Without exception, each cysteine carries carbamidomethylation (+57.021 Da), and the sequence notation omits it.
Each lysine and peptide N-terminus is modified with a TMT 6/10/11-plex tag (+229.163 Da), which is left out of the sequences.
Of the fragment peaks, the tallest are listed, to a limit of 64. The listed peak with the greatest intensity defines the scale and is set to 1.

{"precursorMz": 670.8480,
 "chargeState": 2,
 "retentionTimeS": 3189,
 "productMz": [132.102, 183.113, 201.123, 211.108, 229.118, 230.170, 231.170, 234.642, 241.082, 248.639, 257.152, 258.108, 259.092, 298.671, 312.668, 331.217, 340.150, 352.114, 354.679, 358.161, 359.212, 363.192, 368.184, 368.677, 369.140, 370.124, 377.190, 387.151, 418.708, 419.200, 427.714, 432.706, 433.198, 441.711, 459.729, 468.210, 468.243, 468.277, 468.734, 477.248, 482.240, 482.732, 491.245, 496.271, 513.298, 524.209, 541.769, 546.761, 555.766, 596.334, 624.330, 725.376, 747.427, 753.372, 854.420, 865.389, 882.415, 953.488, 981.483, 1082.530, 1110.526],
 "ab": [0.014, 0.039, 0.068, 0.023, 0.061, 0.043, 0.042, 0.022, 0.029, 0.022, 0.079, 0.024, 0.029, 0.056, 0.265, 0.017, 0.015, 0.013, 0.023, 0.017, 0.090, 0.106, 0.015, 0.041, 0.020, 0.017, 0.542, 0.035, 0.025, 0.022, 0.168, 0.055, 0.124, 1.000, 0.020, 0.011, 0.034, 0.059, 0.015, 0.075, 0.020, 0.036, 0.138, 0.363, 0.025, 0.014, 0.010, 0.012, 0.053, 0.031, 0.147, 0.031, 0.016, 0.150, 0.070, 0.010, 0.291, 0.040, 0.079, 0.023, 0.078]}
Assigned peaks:
132.102 y1 +L
231.170 y2 +V
359.212 b1 +E
496.271 b2 +H
624.330 b3 +Q
753.372 b4 +E
377.190 b4^2
882.415 b5 +E
441.711 b5^2
981.483 b6 +V
491.245 b6^2
1110.526 b7 +E
555.766 b7^2
368.184 b4-H2O^2
368.677 b4-NH3^2
865.389 b5-NH3
432.706 b5-H2O^2
433.198 b5-NH3^2
482.240 b6-H2O^2
482.732 b6-NH3^2
546.761 b7-H2O^2
331.217 a1
468.277 a2
596.334 a3
725.376 a4
854.420 a5
953.488 a6
1082.530 a7
201.123 int EV-CO
211.108 int EV-H2O
229.118 int EV
241.082 int EE-H2O
258.108 int QE
259.092 int EE
340.150 int EEV-H2O
358.161 int EEV
369.140 int QEE-H2O
387.151 int QEE
524.209 int HQEE
230.170 intact tag
Peptide matches:
- EHQEEVEVL (0.99)
Precursor mass error: -0.6 ppm; Share of listed intensity explained: 79%; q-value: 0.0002; Species: Mus musculus; Observed mass: 1339.681 Da; Termini: one end was not made by the enzyme

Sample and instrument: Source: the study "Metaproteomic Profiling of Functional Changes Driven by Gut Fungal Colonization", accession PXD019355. The specimen is from Mus musculus. The protease here was trypsin. MS2 spectra: HCD, acquired on Orbitrap Fusion Lumos.